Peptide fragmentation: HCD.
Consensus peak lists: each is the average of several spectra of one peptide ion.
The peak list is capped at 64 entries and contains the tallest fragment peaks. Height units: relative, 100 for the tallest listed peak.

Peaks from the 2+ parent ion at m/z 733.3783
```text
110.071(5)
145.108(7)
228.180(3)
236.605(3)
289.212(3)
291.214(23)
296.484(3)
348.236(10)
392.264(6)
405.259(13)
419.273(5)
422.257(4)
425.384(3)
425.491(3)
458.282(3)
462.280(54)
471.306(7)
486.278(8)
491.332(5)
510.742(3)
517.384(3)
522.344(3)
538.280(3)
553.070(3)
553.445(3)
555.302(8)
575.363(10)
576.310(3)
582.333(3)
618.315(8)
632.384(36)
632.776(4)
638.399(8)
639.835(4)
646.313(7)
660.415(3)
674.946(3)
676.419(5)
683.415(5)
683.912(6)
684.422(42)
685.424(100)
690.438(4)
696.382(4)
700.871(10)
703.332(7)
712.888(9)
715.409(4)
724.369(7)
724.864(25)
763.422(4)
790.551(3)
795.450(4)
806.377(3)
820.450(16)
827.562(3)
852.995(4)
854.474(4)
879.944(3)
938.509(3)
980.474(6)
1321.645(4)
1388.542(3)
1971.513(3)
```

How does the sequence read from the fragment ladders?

The 2+ precursor ion, m/z 733.3783, has neutral mass 1464.742 Da.

y series, C-terminal residue first, counted from water plus a proton (19.018):
y1 291.214: +272.196 = K(+144.10)
y2 348.236: +57.022 = G
y3 405.259: +57.023 = G
y4 462.280: +57.021 = G
y5 575.363: +113.083 = L/I
y6 632.384: +57.021 = G
y7 763.422: +131.038 = M
y8 820.450: +57.028 = G
y? 980.474: +160.024 = a gap, perhaps C + G
Step from the last y ion to MH+: 485.28 = residues not identified by this step

The b-ion series, read from the N-terminus, with a start of 1.007 (one proton):
b? 486.278: +485.271 = residues not identified by this step
b? 646.313: +160.035 = a gap, perhaps C + G
b? 703.332: +57.019 = G

Together the steps give (485.271 Da)(160.035 Da)GMGLGGGK(itraq4), with each open stretch written as its mass. Leu and Ile weigh the same, so both are written L.

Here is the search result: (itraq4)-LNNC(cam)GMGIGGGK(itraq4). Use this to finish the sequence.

The gap of 485.271 is (itraq4)-LNN, calculated 485.272.
The gap of 160.035 is C(cam), calculated 160.031.
The peptide's calculated mass is 1464.742 Da.

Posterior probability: 99%
Fragment ions: {"291.214": "y1", "348.236": "y2", "405.259": "y3", "462.280": "y4", "575.363": "y5", "632.384": "y6", "763.422": "y7", "820.450": "y8", "980.474": "y9", "486.278": "b3", "646.313": "b4", "703.332": "b5", "458.282": "a3", "618.315": "a4", "724.369": "p-H2O²⁺", "724.864": "p-NH3²⁺", "145.108": "whole tag"}